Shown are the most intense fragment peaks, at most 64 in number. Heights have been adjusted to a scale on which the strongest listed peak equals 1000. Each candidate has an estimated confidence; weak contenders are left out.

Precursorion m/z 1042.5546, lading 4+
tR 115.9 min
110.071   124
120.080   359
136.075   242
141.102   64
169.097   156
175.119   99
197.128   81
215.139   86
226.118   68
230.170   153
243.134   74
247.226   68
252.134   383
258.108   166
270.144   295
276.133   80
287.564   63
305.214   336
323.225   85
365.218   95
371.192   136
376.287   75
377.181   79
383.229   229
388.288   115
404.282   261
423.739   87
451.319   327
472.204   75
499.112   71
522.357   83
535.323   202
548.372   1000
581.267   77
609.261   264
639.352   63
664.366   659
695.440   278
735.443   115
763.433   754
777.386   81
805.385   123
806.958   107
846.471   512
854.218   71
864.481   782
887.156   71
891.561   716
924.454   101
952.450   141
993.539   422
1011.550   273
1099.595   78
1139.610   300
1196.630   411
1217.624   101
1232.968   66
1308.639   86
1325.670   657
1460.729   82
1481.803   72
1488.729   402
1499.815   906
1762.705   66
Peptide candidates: {"(+304.21)-VMEVTFQGEYPATLVSQGAEIIPSGTEHPVFPK(+304.21)": "firm, 99%"}
PTMs: a TMTpro tag on the N-terminus and a TMTpro tag on K33
Elemental formula: C178[13C]14H298N40[15N]4O56S
Monoisotopic mass: 4166.1895 Da
Share of listed intensity explained: 86%
Backbone bonds with an ion: 17 of 32
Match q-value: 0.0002
Protein match: FMR1-interacting protein NUFIP2 (Nufip2, Q5F2E7)
Protein positions: 529-561
Organism: Mus musculus
Peak annotations:
mz,ion
110.071,immonium H
120.080,immonium F
136.075,immonium Y
141.102,int PA-CO
169.097,int PA
197.128,int PV
215.139,int TL
243.134,int EI
252.134,int PAT-H2O
258.108,int GAE
270.144,int PAT
276.133,int FQ
305.214,cleaved tag
371.192,int GAEI
376.287,a1+
377.181,int TFQ
383.229,int PATL
404.282,b1+
451.319,y1+
472.204,int PSGTE
535.323,b2+
548.372,y2+
609.261,int PSGTEH
664.366,b3+
695.440,y3+
735.443,a4+
763.433,b4+
806.958,y12++
846.471,b5-H2O+
864.481,b5+
891.561,y5+
993.539,b6-H2O+
1011.550,b6+
1099.595,y18++
1139.610,b7+
1196.630,b8+
1308.639,b9-NH3+
1325.670,b9+
1481.803,y11-H2O+
1488.729,b10+
1499.815,y11+

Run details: Sample source (organism): Mus musculus. Sample details: material: chondrocytes; extract: total protein (unenriched); fraction: 06. Digestion: trypsin. The spectra were recorded on Orbitrap Fusion Lumos.